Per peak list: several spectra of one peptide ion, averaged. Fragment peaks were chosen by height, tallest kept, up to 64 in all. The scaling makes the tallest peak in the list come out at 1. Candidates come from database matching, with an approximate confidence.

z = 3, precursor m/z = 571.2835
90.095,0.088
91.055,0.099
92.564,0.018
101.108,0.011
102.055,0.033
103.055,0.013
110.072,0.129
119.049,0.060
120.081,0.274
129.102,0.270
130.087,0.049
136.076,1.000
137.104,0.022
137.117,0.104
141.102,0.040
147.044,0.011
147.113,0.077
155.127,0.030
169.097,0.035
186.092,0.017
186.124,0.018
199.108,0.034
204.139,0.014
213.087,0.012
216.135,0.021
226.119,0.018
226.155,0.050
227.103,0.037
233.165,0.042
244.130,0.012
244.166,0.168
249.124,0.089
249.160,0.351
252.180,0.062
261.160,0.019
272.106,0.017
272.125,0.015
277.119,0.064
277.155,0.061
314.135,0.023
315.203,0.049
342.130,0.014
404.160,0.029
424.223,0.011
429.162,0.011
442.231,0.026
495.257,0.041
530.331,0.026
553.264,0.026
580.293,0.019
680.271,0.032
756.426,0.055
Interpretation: YLFEC[+57.0215]KDPESKAPK - very strong, 99%
Calculated monoisotopic mass: 1710.8287 Da
Share of listed intensity explained: 79%
Bonds covered: 8 of 13
Organism: Escherichia coli
Fragment assignments:
90.095,0.088 unassigned
91.055,0.099 unassigned
92.564,0.018 unassigned
101.108,0.011 imm(K)
102.055,0.033 imm(E)
103.055,0.013 unassigned
110.072,0.129 unassigned
119.049,0.060 unassigned
120.081,0.274 imm(F)
129.102,0.270 y1-H2O
130.087,0.049 y1-NH3
136.076,1.000 imm(Y)
137.104,0.022 unassigned
137.117,0.104 unassigned
141.102,0.040 internal AP-CO
147.044,0.011 unassigned
147.113,0.077 y1
155.127,0.030 unassigned
169.097,0.035 internal AP
186.092,0.017 unassigned
186.124,0.018 unassigned
199.108,0.034 internal PE-CO
204.139,0.014 unassigned
213.087,0.012 internal DP
216.135,0.021 internal SK
226.119,0.018 unassigned
226.155,0.050 y2-H2O
227.103,0.037 internal PE
233.165,0.042 internal LF-CO
244.130,0.012 internal KD
244.166,0.168 y2
249.124,0.089 internal FE-CO
249.160,0.351 a2
252.180,0.062 unassigned
261.160,0.019 internal LF
272.106,0.017 unassigned
272.125,0.015 unassigned
277.119,0.064 internal FE
277.155,0.061 b2
314.135,0.023 internal PES
315.203,0.049 y3
342.130,0.014 internal DPE
404.160,0.029 internal C[+57.0215]KD
424.223,0.011 b3
429.162,0.011 internal DPES
442.231,0.026 internal PESK
495.257,0.041 unassigned
530.331,0.026 y5
553.264,0.026 b4
580.293,0.019 y10²⁺
680.271,0.032 unassigned
756.426,0.055 y7

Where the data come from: The specimen is from Escherichia coli. Fragmentation used: HCD.